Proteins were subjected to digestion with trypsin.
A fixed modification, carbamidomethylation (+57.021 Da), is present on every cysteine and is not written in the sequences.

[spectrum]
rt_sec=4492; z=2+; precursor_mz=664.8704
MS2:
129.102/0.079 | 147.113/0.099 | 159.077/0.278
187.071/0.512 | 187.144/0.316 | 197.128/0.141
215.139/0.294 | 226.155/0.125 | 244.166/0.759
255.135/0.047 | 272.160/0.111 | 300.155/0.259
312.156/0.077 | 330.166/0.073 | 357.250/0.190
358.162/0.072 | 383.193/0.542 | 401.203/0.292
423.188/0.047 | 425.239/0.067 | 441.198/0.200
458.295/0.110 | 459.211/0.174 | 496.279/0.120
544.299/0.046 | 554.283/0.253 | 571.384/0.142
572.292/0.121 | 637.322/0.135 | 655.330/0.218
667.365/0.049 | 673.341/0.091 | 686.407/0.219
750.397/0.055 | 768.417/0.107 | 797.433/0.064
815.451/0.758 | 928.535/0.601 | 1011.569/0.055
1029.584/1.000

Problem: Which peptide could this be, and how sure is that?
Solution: DAITIEDLTLPK, 99%

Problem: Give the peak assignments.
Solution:
  1029.584 y9
  244.166 y2
  815.451 y7
  928.535 y8
  383.193 b4-H2O
  187.071 b2
  187.144 int(IT-CO)
  215.139 int(IT)
  401.203 b4
  159.077 a2
  300.155 b3
  686.407 y6
  357.250 y3
  459.211 int(TIED)
  571.384 y5
  197.128 int(IT-H2O)
  226.155 y2-H2O
  496.279 b5-H2O
  272.160 a3
  458.295 y4
  147.113 y1
  129.102 y1-H2O
  312.156 int(DLT-H2O)
  330.166 int(DLT)
  358.162 int(IED)
  1011.569 y9-H2O

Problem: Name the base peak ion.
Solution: The ion at m/z 1029.584 is y9, corresponding to the last 9 residues (TIEDLTLPK), charge 1+.

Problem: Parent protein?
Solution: DNA polymerase epsilon subunit D (SMACR_02803, A0A8S8ZXT3), residues 132 to 143.

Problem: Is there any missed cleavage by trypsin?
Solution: None were missed.